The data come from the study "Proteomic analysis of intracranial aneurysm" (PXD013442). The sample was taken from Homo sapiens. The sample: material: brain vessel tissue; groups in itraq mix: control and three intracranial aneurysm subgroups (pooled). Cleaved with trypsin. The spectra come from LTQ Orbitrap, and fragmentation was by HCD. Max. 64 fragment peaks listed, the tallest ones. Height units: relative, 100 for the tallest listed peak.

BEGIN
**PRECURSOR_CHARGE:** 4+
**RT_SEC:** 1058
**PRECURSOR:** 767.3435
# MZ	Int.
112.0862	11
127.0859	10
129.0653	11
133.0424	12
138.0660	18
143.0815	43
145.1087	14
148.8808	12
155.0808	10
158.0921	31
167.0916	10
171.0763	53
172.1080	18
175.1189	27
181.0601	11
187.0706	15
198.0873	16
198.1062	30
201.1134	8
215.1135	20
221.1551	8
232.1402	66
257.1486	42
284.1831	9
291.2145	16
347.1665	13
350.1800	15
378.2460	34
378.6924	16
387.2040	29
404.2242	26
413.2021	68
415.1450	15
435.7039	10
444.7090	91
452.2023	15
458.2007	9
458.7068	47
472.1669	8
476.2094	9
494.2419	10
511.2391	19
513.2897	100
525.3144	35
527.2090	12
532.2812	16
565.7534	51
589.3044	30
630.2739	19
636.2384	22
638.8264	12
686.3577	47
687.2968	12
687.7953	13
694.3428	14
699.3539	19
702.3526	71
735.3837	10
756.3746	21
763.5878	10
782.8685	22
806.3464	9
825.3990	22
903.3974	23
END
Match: (+144.10)-RPDGEGC(+57.02)VDENEC(+57.02)QTK(+144.10)PGIC(+57.02)EN(+0.98)GR
Conf.: 0.99
Alternative assignments: none found
Modified residues: an iTRAQ 4-plex tag on the N-terminus, carbamidomethylation on C7, carbamidomethylation on C13, an iTRAQ 4-plex tag on K16, carbamidomethylation on C20 and deamidation on N22 | Error: -1.0 ppm | Intensity explained: 47% | Backbone bonds with an ion: 16 of 23 | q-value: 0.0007 | From protein: Fibrillin-1 (FBN1, P35555) | Taxon: Homo sapiens | Measured neutral mass: 3065.345 Da | Order not shown by the fragments: R1-D3, G4-E5, V8-D9, C13-Q14, T15-K16, G18-I19
Interpreted peaks: imm. R-NH3 112.0862, int(PG-CO) 127.0859, imm. C(cam) 133.0424, intact tag 145.1087, int(PG) 155.0808, y_1-NH3 158.0921, y_1 175.1189, int(GE) 187.0706, y_2-NH3 215.1135, y_2 232.1402, b_3^2 257.1486, y_3 347.1665, b_5^2 350.1800, b_6^2 378.6924, y_8^2 452.2023, y_4-H2O 458.2007, b_7^2 458.7068, y_4 476.2094, b_3 513.2897, b_9^2 565.7534, b_10^2 630.2739, y_5 636.2384, y_10^2 638.8264, b_11^2 687.2968, b_11^2 M+1 687.7953, y_11-NH3^2 694.3428, b_5 699.3539, b_6 756.3746, y_12^2 782.8685, y_7 806.3464, y_8 903.3974